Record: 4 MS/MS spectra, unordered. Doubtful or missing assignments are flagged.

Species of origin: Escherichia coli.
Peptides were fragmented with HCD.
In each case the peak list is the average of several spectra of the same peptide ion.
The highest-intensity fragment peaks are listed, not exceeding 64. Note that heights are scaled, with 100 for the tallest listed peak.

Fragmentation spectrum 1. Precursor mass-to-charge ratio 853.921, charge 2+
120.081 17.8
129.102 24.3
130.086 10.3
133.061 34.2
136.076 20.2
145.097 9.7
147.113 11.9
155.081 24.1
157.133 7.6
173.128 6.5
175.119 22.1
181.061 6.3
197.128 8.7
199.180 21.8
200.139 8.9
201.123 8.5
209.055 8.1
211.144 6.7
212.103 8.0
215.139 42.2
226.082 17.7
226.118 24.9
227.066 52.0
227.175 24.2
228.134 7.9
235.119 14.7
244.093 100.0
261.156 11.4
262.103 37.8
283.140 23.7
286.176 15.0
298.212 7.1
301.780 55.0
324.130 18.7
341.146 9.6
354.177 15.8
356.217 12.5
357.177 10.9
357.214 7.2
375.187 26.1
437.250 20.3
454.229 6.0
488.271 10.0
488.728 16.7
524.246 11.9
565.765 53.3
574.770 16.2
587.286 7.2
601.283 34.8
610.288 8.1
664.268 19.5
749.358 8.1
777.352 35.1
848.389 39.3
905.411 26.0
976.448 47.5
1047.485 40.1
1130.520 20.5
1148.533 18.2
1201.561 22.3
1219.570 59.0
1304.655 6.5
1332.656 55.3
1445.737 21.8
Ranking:
1. GEHPNEIAGAATALLEN (prob. 0.99)
Formula: C72H115N21O27; Residues whose order the peaks leave open: G1-H3, P4-E6
Fragment matches:
120.081 17.8 [none]
129.102 24.3 [none]
130.086 10.3 [none]
133.061 34.2 [y1]
136.076 20.2 [none]
145.097 9.7 [none]
147.113 11.9 [none]
155.081 24.1 [none]
157.133 7.6 [none]
173.128 6.5 [none]
175.119 22.1 [none]
181.061 6.3 [none]
197.128 8.7 [none]
199.180 21.8 [internal LL-CO]
200.139 8.9 [none]
201.123 8.5 [none]
209.055 8.1 [none]
211.144 6.7 [none]
212.103 8.0 [internal PN]
215.139 42.2 [none]
226.082 17.7 [none]
226.118 24.9 [none]
227.066 52.0 [none]
227.175 24.2 [internal LL]
228.134 7.9 [none]
235.119 14.7 [internal HP]
244.093 100.0 [y2-H2O]
261.156 11.4 [none]
262.103 37.8 [y2]
283.140 23.7 [none]
286.176 15.0 [internal TAL]
298.212 7.1 [internal ALL]
301.780 55.0 [none]
324.130 18.7 [b3]
341.146 9.6 [internal PNE]
354.177 15.8 [none]
356.217 12.5 [internal LLE]
357.177 10.9 [y3-H2O]
357.214 7.2 [internal ATAL]
375.187 26.1 [y3]
437.250 20.3 [none]
454.229 6.0 [internal PNEI]
488.271 10.0 [y4]
488.728 16.7 [b10^2+]
524.246 11.9 [b11^2+]
565.765 53.3 [b12-H2O^2+]
574.770 16.2 [b12^2+]
587.286 7.2 [none]
601.283 34.8 [b13-H2O^2+]
610.288 8.1 [b13^2+]
664.268 19.5 [b6]
749.358 8.1 [a7]
777.352 35.1 [b7]
848.389 39.3 [b8]
905.411 26.0 [b9]
976.448 47.5 [b10]
1047.485 40.1 [b11]
1130.520 20.5 [b12-H2O]
1148.533 18.2 [b12]
1201.561 22.3 [b13-H2O]
1219.570 59.0 [b13]
1304.655 6.5 [a14]
1332.656 55.3 [b14]
1445.737 21.8 [b15]

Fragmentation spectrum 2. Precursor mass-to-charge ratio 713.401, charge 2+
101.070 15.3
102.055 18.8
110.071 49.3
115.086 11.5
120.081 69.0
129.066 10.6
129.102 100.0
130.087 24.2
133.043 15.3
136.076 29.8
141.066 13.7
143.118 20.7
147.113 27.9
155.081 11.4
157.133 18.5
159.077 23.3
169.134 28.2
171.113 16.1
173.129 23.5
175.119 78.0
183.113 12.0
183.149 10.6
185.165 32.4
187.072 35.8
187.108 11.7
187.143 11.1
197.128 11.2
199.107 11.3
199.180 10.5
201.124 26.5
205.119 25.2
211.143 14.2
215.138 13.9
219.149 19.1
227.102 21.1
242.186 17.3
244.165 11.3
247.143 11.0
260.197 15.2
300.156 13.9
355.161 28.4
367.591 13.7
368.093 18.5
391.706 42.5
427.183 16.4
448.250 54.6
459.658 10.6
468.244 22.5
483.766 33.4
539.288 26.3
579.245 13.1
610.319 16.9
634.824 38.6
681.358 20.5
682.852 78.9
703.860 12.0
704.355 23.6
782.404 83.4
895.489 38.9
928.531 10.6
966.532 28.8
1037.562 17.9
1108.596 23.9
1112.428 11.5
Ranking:
1. GELKPEQLAAALVS (prob. 0.99)
Formula: C63H108N16O21; Residues whose order the peaks leave open: G1-E2, K4-Q7, V13-S14
Fragment matches:
101.070 15.3 [imm. Q]
102.055 18.8 [imm. E]
110.071 49.3 [none]
115.086 11.5 [none]
120.081 69.0 [none]
129.066 10.6 [none]
129.102 100.0 [none]
130.087 24.2 [none]
133.043 15.3 [none]
136.076 29.8 [none]
141.066 13.7 [none]
143.118 20.7 [none]
147.113 27.9 [none]
155.081 11.4 [none]
157.133 18.5 [none]
159.077 23.3 [a2]
169.134 28.2 [none]
171.113 16.1 [none]
173.129 23.5 [none]
175.119 78.0 [none]
183.113 12.0 [none]
183.149 10.6 [none]
185.165 32.4 [none]
187.072 35.8 [b2]
187.108 11.7 [y2-H2O]
187.143 11.1 [none]
197.128 11.2 [none]
199.107 11.3 [none]
199.180 10.5 [none]
201.124 26.5 [none]
205.119 25.2 [y2]
211.143 14.2 [none]
215.138 13.9 [none]
219.149 19.1 [none]
227.102 21.1 [none]
242.186 17.3 [none]
244.165 11.3 [none]
247.143 11.0 [none]
260.197 15.2 [none]
300.156 13.9 [b3]
355.161 28.4 [internal PEQ]
367.591 13.7 [none]
368.093 18.5 [none]
391.706 42.5 [b7^2+]
427.183 16.4 [none]
448.250 54.6 [b8^2+]
459.658 10.6 [none]
468.244 22.5 [internal PEQL]
483.766 33.4 [b9^2+]
539.288 26.3 [internal PEQLA]
579.245 13.1 [none]
610.319 16.9 [internal PEQLAA]
634.824 38.6 [none]
681.358 20.5 [none]
682.852 78.9 [none]
703.860 12.0 [none]
704.355 23.6 [none]
782.404 83.4 [b7]
895.489 38.9 [b8]
928.531 10.6 [none]
966.532 28.8 [b9]
1037.562 17.9 [b10]
1108.596 23.9 [b11]
1112.428 11.5 [none]

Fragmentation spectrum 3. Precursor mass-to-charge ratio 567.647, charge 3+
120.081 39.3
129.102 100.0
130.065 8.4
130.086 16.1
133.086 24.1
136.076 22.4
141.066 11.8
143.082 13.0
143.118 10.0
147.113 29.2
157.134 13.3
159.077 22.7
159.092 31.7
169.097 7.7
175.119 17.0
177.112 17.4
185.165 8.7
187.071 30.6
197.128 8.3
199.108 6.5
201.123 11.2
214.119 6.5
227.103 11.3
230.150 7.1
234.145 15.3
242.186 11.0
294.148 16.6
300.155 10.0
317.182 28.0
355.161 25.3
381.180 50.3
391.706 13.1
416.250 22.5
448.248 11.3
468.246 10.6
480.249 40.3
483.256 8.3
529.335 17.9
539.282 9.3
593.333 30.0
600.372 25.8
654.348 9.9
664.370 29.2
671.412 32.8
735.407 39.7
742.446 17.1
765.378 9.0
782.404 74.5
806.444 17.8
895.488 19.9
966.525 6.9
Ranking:
1. GELKPEQLAAALVSM[Oxidation]K (prob. 0.99)
Formula: C74H129N19O24S; Residues whose order the peaks leave open: G1-E2, K4-E6
Fragment matches:
120.081 39.3 [none]
129.102 100.0 [y1-H2O]
130.065 8.4 [none]
130.086 16.1 [y1-NH3]
133.086 24.1 [none]
136.076 22.4 [none]
141.066 11.8 [none]
143.082 13.0 [internal AA]
143.118 10.0 [none]
147.113 29.2 [y1]
157.134 13.3 [none]
159.077 22.7 [a2]
159.092 31.7 [none]
169.097 7.7 [none]
175.119 17.0 [none]
177.112 17.4 [none]
185.165 8.7 [none]
187.071 30.6 [b2]
197.128 8.3 [none]
199.108 6.5 [internal PE-CO]
201.123 11.2 [none]
214.119 6.5 [internal AAA]
227.103 11.3 [internal PE]
230.150 7.1 [y2-CH4SO]
234.145 15.3 [none]
242.186 11.0 [internal LK]
294.148 16.6 [y2]
300.155 10.0 [b3]
317.182 28.0 [y3-CH4SO]
355.161 25.3 [internal PEQ]
381.180 50.3 [y3]
391.706 13.1 [b7^2+]
416.250 22.5 [y4-CH4SO]
448.248 11.3 [b8^2+]
468.246 10.6 [internal PEQL]
480.249 40.3 [y4]
483.256 8.3 [internal KPEQ]
529.335 17.9 [y5-CH4SO]
539.282 9.3 [internal PEQLA]
593.333 30.0 [y5]
600.372 25.8 [y6-CH4SO]
654.348 9.9 [b6]
664.370 29.2 [y6]
671.412 32.8 [y7-CH4SO]
735.407 39.7 [y7]
742.446 17.1 [y8-CH4SO]
765.378 9.0 [b7-NH3]
782.404 74.5 [b7]
806.444 17.8 [y8]
895.488 19.9 [b8]
966.525 6.9 [b9]

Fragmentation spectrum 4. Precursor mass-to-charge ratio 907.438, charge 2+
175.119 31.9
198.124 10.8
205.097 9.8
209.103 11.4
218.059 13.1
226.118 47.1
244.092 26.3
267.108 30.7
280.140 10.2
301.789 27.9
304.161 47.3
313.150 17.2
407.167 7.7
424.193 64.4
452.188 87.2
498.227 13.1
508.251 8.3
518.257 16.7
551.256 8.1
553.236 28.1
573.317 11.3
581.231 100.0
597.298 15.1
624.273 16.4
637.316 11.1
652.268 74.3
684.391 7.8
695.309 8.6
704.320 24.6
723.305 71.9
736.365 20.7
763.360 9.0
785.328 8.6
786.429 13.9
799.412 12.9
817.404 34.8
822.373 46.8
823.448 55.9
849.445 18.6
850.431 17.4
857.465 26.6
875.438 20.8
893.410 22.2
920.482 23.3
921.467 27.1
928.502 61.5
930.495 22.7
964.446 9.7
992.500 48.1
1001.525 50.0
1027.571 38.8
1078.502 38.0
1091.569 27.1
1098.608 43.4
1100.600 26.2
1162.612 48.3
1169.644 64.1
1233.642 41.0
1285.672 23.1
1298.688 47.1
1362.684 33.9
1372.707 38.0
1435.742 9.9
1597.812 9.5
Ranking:
1. GDAAHEAAVAANVAM[Oxidation]LMR (prob. 0.50)
2. GDAAHEAAVAANVAMLM[Oxidation]R (prob. 0.45)
Localization is not certain.
Fragment matches (first sequence):
175.119 31.9 [y1]
198.124 10.8 [none]
205.097 9.8 [none]
209.103 11.4 [internal AH]
218.059 13.1 [none]
226.118 47.1 [none]
244.092 26.3 [b3]
267.108 30.7 [internal HE]
280.140 10.2 [internal AAH]
301.789 27.9 [none]
304.161 47.3 [none]
313.150 17.2 [none]
407.167 7.7 [none]
424.193 64.4 [a5]
452.188 87.2 [b5]
498.227 13.1 [none]
508.251 8.3 [none]
518.257 16.7 [none]
551.256 8.1 [none]
553.236 28.1 [a6]
573.317 11.3 [y5-CH4SO]
581.231 100.0 [b6]
597.298 15.1 [none]
624.273 16.4 [a7]
637.316 11.1 [y5]
652.268 74.3 [b7]
684.391 7.8 [none]
695.309 8.6 [a8]
704.320 24.6 [none]
723.305 71.9 [b8]
736.365 20.7 [none]
763.360 9.0 [none]
785.328 8.6 [none]
786.429 13.9 [y7-CH4SO]
799.412 12.9 [none]
817.404 34.8 [none]
822.373 46.8 [b9]
823.448 55.9 [none]
849.445 18.6 [none]
850.431 17.4 [y7]
857.465 26.6 [y8-CH4SO]
875.438 20.8 [parent-CH4SO^2+]
893.410 22.2 [b10]
920.482 23.3 [none]
921.467 27.1 [y8]
928.502 61.5 [y9-CH4SO]
930.495 22.7 [none]
964.446 9.7 [b11]
992.500 48.1 [y9]
1001.525 50.0 [none]
1027.571 38.8 [y10-CH4SO]
1078.502 38.0 [none]
1091.569 27.1 [y10]
1098.608 43.4 [y11-CH4SO]
1100.600 26.2 [none]
1162.612 48.3 [y11]
1169.644 64.1 [y12-CH4SO]
1233.642 41.0 [y12]
1285.672 23.1 [none]
1298.688 47.1 [y13-CH4SO]
1362.684 33.9 [y13]
1372.707 38.0 [none]
1435.742 9.9 [y14-CH4SO]
1597.812 9.5 [none]